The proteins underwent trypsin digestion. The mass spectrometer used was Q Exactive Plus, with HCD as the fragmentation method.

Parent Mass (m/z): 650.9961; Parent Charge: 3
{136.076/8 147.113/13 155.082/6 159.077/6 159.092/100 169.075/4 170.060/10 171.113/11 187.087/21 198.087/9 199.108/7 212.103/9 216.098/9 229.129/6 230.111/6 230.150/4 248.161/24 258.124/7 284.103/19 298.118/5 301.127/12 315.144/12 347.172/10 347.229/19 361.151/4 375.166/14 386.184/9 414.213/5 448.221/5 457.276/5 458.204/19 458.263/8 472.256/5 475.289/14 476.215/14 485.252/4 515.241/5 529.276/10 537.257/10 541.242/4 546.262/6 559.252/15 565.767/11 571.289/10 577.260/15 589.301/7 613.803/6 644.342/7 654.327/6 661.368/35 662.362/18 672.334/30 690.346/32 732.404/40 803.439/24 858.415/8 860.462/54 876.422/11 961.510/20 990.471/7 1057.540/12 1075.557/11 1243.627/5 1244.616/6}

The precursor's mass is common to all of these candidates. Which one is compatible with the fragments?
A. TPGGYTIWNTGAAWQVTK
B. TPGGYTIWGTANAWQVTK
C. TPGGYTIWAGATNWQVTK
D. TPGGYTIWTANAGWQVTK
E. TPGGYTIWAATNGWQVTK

Pick A, TPGGYTIWNTGAAWQVTK. Per candidate, the matched b and y ions number 16 for A, 12 for B, 11 for C, 11 for D and 11 for E.

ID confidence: 99%
Peak assignments: 147.11 y(1) +K, 248.16 y(2) +T, 347.23 y(3) +V, 475.29 y(4) +Q, 661.37 y(5) +W, 732.40 y(6) +A, 803.44 y(7) +A, 860.46 y(8) +G, 961.51 y(9) +T, 1075.56 y(10) +N, 199.11 b(2) +TP, 476.22 b(5) +GGY, 577.26 b(6) +T, 690.35 b(7) +I, 876.42 b(8) +W, 990.47 b(9) +N, 230.15 y(2)-H2O, 457.28 y(4)-H2O, 458.26 y(4)-NH3, 644.34 y(5)-NH3, 472.26 y(9)-H2O++, 1057.54 y(10)-H2O, 529.28 y(10)-H2O++, 1243.63 y(11)-H2O, 1244.62 y(11)-NH3, 458.20 b(5)-H2O, 559.25 b(6)-H2O, 672.33 b(7)-H2O, 858.42 b(8)-H2O, 171.11 a(2), 448.22 a(5), 155.08 int PG, 159.08 int TG, 198.09 int NT-H2O, 212.10 int PGG, 216.10 int NT, 230.11 int TGA, 258.12 int AW, 301.13 int WN, 315.14 int WQ, 375.17 int PGGY, 386.18 int AWQ, 414.21 int IWN, 485.25 int AWQV, 589.30 int PGGYTI, 136.08 Imm-Y, 159.09 Imm-W